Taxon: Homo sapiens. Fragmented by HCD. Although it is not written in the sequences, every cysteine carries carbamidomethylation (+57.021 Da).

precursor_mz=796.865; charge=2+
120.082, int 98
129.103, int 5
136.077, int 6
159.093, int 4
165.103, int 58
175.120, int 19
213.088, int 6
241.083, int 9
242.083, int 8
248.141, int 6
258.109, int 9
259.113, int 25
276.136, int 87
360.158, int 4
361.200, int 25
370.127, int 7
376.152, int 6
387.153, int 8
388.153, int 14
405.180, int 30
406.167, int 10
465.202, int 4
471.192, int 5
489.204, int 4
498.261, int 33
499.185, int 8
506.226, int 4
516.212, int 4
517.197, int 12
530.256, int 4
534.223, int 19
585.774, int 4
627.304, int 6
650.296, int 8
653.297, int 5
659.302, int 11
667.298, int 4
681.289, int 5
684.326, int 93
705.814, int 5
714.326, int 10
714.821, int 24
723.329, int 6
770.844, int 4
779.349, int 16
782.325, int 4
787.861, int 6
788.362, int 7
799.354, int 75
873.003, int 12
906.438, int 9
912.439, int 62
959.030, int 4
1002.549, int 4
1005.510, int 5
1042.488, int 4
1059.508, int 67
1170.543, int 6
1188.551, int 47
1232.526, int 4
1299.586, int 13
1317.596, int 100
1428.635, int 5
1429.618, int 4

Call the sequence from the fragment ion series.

For precursor m/z 796.865 and charge 2+: neutral mass 1591.715 Da.

We read the y series from the C-terminus, starting from water plus a proton (19.018):
y1 175.120: +156.102 = R
y2 361.200: +186.080 = W
y3 498.261: +137.061 = H
y4 627.304: +129.043 = E
y5 684.326: +57.022 = G
y6 799.354: +115.028 = D
y7 912.439: +113.085 = L/I
y8 1059.508: +147.069 = F
y9 1188.551: +129.043 = E
y10 1317.596: +129.045 = E
Mass difference, last y ion to MH+: 275.13 = a gap consistent with F + Q, or K + M(+15.99)

b series read N-terminus first; origin at a proton (1.007):
b2 276.136: +275.129 = a gap consistent with F + Q, or K + M(+15.99)
b3 405.180: +129.044 = E
b4 534.223: +129.043 = E
b5 681.289: +147.066 = F
b? 1232.526: +551.237 = a stretch that the mass alone does not identify
From the end of the b ladder to the whole peptide (MH+, less water): 342.19 = a gap consistent with R + W

From these steps alone: [275.129]EEFLDGEHWR. L is written for L/I.

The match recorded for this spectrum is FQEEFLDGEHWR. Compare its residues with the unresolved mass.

275.129 Da is FQ, whose residues add up to 275.127.
The peptide's calculated mass is 1591.706 Da.

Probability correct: 0.99
Fragment matches:
120.082 → imm F
159.093 → imm W
175.120 → y(1)
248.141 → a(2)
258.109 → int. QE
259.113 → b(2)-NH3
276.136 → b(2)
361.200 → y(2)
387.153 → int. QEE
388.153 → b(3)-NH3
405.180 → b(3)
406.167 → int. EEF
498.261 → y(3)
506.226 → a(4)
516.212 → b(4)-H2O
517.197 → b(4)-NH3
530.256 → y(8)(2+)
534.223 → b(4)
585.774 → y(9)-H2O(2+)
627.304 → y(4)
650.296 → y(10)-H2O(2+)
653.297 → a(5)
659.302 → y(10)(2+)
667.298 → y(5)-NH3
681.289 → b(5)
684.326 → y(5)
714.326 → y(11)-H2O(2+)
714.821 → y(11)-NH3(2+)
723.329 → y(11)(2+)
782.325 → y(6)-NH3
787.861 → p-H2O(2+)
788.362 → p-H2O(2+) M+1
799.354 → y(6)
912.439 → y(7)
1042.488 → y(8)-NH3
1059.508 → y(8)
1170.543 → y(9)-H2O
1188.551 → y(9)
1232.526 → b(10)
1299.586 → y(10)-H2O
1317.596 → y(10)
1428.635 → y(11)-NH3